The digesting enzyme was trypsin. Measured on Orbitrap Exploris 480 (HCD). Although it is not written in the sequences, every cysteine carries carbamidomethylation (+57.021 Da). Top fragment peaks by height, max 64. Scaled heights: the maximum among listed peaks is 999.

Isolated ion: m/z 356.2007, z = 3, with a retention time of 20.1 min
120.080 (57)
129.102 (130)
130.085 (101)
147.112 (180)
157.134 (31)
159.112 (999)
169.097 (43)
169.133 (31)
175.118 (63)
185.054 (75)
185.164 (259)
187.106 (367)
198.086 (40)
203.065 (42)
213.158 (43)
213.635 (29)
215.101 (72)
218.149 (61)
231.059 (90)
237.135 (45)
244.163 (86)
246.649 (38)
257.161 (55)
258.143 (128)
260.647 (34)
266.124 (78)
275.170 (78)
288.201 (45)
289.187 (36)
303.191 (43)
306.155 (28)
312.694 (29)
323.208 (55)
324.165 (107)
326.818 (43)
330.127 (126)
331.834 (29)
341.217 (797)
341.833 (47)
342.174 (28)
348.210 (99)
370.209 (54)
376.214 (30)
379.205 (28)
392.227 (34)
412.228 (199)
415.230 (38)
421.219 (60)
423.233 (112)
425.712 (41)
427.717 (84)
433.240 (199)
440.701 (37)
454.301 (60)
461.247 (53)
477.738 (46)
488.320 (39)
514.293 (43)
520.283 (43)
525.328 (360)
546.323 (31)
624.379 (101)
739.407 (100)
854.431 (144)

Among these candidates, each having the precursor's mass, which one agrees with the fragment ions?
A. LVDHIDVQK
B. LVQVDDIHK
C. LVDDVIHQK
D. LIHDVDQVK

Answer: C
Ion matches (b and y): 7 for A, 5 for B, 10 for C and 1 for D.

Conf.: 99%
Identified fragments: 185.164 -> a(2)+, 412.228 -> y(3)+, 147.112 -> y(1)+, 854.431 -> y(7)+, 129.102 -> y(1)-H2O+, 258.143 -> y(2)-NH3+, 330.127 -> VDD internal, 130.085 -> y(1)-NH3+, 624.379 -> y(5)+, 739.407 -> y(6)+, 427.717 -> y(7)++, 275.170 -> y(2)+, 257.161 -> y(2)-H2O+, 370.209 -> y(6)++, 213.158 -> b(2)+, 312.694 -> y(5)++, 379.205 -> IHQ internal